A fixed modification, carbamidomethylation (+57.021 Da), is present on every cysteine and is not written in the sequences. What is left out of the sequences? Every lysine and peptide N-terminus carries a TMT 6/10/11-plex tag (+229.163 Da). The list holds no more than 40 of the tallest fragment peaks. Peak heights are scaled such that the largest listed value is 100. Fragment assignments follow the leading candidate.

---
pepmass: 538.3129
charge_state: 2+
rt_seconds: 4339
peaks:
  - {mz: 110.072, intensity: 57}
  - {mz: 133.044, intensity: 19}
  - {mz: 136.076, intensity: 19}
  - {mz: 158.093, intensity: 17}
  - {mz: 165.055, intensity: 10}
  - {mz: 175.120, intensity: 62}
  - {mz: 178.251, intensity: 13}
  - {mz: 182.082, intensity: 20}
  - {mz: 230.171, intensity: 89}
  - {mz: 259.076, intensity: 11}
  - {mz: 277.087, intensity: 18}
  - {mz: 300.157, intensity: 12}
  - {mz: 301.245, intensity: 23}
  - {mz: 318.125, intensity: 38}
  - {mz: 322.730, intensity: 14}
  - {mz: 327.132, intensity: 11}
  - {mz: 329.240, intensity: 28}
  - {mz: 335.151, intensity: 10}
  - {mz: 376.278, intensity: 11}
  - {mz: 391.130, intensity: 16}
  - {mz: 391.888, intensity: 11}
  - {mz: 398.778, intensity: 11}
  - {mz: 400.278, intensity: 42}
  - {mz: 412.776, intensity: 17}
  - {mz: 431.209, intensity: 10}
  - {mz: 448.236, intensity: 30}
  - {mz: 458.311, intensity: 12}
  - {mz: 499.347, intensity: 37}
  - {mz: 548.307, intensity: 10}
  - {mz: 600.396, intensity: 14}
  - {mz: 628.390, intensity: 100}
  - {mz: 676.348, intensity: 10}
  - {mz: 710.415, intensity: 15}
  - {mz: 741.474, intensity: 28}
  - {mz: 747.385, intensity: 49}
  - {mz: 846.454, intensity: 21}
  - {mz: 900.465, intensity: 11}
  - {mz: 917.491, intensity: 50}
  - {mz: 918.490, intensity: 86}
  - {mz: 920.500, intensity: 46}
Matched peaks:
175.120	y1
335.151	y2
448.236	y3
676.348	y5
747.385	y6
329.240	b1
400.278	b2
499.347	b3
628.390	b4
741.474	b5
158.093	y1-NH3
318.125	y2-NH3
431.209	y3-NH3
301.245	a1
600.396	a4
300.157	internal-AVE
133.044	imm. C(cam)
230.171	intact tag
Match: VAVELCR
Estimated confidence: 99%
Modified residues: only the fixed ones
Monoisotopic mass: 1074.6059 Da
Error: +5.0 ppm
Matched intensity: 56%
Cleavages seen: 6 of 6
Protein: Pyruvate, phosphate dikinase (Dhaf_4251, B8FUI7)
Residues: 349-355
Species: Desulfitobacterium hafniense
Order not shown by the fragments: none

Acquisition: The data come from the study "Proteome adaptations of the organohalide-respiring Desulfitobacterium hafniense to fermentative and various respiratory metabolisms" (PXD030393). Origin (species): Desulfitobacterium hafniense DCB-2. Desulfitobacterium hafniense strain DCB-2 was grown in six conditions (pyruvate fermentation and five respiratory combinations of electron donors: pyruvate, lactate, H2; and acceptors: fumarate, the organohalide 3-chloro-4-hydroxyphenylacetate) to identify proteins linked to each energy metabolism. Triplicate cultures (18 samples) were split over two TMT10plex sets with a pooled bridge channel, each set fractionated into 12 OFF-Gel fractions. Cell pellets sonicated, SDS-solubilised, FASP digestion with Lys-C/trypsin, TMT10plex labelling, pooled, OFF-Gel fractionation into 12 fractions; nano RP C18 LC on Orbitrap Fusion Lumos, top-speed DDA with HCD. Sample details: strain: DCB-2; material: cells; extract: OFF-Gel peptide fraction; fraction: 05. Digestion: trypsin. MS2 spectra: HCD, acquired on Orbitrap Fusion Lumos.